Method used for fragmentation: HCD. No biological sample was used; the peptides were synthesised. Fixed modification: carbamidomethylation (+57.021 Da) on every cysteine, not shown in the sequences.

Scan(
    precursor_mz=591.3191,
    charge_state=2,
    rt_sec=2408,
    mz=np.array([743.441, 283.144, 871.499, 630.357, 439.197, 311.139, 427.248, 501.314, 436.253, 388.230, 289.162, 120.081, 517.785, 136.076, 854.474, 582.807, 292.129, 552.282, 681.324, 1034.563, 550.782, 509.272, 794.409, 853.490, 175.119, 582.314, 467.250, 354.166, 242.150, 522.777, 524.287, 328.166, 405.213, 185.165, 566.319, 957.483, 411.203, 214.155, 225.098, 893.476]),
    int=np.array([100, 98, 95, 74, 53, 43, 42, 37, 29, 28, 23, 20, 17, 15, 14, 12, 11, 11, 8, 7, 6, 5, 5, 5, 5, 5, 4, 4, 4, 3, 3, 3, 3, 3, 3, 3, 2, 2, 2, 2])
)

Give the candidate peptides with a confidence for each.
FYQLELVNR
Certainty: firm, 99%

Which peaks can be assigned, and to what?
120.081 is imm. F, 136.076 is imm. Y, 175.119 is y1, 214.155 is int QL-28, 242.150 is int QL, 283.144 is a2, 289.162 is y2, 292.129 is int YQ, 311.139 is b2, 388.230 is y3, 405.213 is int YQL, 411.203 is a3, 427.248 is y7-18^2, 436.253 is y7^2, 439.197 is b3, 501.314 is y4, 509.272 is y8-17^2, 517.785 is y8^2, 524.287 is a4, 552.282 is b4, 582.314 is precursor-18^2, 582.807 is precursor-17^2, 630.357 is y5, 681.324 is b5, 743.441 is y6, 794.409 is b6, 853.490 is y7-18, 854.474 is y7-17, 871.499 is y7, 893.476 is b7, 1034.563 is y8